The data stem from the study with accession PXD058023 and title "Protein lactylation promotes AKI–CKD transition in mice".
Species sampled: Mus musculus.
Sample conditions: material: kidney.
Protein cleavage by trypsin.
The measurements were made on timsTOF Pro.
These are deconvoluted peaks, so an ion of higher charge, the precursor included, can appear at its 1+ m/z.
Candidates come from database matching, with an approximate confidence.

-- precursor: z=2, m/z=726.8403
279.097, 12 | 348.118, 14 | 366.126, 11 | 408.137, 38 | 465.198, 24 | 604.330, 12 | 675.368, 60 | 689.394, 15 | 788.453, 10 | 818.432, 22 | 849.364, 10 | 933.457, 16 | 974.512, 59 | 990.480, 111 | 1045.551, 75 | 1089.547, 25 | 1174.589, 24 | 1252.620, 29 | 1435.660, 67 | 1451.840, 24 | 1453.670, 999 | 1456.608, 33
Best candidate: DYEAEGIAK[hydroxyisobutyryl]DGAK
Estimated probability: 0.85
Monoisotopic mass: 1451.6780 Da
Precursor error: -8.2 ppm
Intensity explained: 18%
Bonds covered: 6 of 12
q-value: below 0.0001
Measured neutral mass: 1451.666 Da
Peak labels:
279.097,b2
408.137,b3
604.330,y5
675.368,y6
788.453,y7
849.364,b8
974.512,y9
1045.551,y10
1174.589,y11